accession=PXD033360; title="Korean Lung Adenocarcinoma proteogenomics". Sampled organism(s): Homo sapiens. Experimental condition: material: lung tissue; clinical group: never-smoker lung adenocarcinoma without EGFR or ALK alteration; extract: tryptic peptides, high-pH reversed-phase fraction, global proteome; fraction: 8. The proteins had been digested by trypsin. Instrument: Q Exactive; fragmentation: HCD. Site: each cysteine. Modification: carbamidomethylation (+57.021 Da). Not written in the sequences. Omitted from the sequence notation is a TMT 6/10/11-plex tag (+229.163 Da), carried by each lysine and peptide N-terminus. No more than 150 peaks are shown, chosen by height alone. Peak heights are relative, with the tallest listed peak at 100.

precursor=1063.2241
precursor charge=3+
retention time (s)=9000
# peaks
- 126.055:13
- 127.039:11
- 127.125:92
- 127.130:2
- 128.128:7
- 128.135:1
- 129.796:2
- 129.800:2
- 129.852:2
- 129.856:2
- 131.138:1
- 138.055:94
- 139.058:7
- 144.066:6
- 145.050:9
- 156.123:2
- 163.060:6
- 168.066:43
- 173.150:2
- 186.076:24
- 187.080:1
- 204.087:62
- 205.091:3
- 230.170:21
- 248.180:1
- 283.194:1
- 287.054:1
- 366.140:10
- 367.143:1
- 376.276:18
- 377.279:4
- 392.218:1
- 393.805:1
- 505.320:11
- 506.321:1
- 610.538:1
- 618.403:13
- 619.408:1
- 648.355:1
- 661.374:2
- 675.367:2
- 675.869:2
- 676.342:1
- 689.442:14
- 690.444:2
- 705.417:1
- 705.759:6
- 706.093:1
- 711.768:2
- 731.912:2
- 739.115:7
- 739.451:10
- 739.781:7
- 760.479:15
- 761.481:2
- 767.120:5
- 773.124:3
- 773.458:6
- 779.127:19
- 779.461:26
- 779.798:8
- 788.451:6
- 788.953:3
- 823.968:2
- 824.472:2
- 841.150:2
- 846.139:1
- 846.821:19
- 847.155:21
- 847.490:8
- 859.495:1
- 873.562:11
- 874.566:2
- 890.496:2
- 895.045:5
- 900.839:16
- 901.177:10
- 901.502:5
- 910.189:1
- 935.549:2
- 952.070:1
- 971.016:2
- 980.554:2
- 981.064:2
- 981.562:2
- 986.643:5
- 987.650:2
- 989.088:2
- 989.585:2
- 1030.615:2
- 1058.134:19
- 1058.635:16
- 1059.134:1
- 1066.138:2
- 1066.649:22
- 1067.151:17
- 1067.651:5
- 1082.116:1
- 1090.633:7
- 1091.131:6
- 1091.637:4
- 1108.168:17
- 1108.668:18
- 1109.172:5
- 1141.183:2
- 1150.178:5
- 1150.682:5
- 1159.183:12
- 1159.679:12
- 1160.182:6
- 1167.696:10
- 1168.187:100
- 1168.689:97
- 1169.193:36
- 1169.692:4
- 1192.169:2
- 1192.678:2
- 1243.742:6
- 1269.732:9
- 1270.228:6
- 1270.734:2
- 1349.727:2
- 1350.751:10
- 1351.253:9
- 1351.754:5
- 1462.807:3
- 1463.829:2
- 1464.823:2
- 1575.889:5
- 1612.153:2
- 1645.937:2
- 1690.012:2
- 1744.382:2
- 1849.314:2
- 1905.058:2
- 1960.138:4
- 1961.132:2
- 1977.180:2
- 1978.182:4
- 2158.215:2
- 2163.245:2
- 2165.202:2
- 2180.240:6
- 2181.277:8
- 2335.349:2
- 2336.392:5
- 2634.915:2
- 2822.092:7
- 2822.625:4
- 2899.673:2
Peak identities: y1 376.276 | y2 505.320 | y3 618.403 | y4 689.442 | y5 760.479 | y6 873.562 | y7 986.643 | y9 1243.742 | y12^2 895.045 | HexNAc fragment oxonium 138.055 | HexNAc fragment oxonium 144.066 | HexNAc-2H2O oxonium 168.066 | HexNAc-H2O oxonium 186.076 | HexNAc oxonium 204.087 | HexHexNAc oxonium 366.140 | Y1^3 779.127 | Y2^3 846.821 | Y3^3 900.839 | Y0^2 1066.649 | Y1^2 1168.187 | Y2^2 1269.732 | Y3^2 1350.751 | whole tag 230.170 | reporter 127.125 | reporter 127.130 | reporter 128.128 | reporter 128.135 | reporter 131.138 | HexNAc fragment oxonium isotope 139.058 | HexNAc-H2O oxonium isotope 187.080 | HexNAc oxonium isotope 205.091 | HexHexNAc oxonium isotope 367.143 | y1 isotope 377.279 | y2 isotope 506.321 | y3 isotope 619.408 | y4 isotope 690.444 | y5 isotope 761.481 | Y1^3 isotope 779.461 | Y1^3 2nd isotope 779.798 | Y2^3 isotope 847.155 | Y2^3 2nd isotope 847.490 | y6 isotope 874.566 | Y3^3 isotope 901.177 | y7 isotope 987.650 | Y0^2 isotope 1067.151 | Y0^2 2nd isotope 1067.651 | Y1^2 isotope 1168.689 | Y1^2 2nd isotope 1169.193 | Y1^2 3rd isotope 1169.692 | Y2^2 isotope 1270.228 | Y2^2 2nd isotope 1270.734 | Y3^2 isotope 1351.253 | Y3^2 2nd isotope 1351.754
Potential peptides: {"N(HexNAc2Hex4)STKQEILAALEK at M+1": "90%"}
Modifications: an N-glycan of composition HexNAc2Hex4 on N1; Elemental formula: C126[13C]12H235N22[15N]3O58; Monoisotopic mass: 3185.6521 Da; Explained intensity: 71%; Bond coverage: 9 of 12; From protein: Prosaposin (PSAP, P07602); Residues: 426-438; Protein's organism: Homo sapiens; Order not fixed by the main ion series: S2-K4, Q5-E6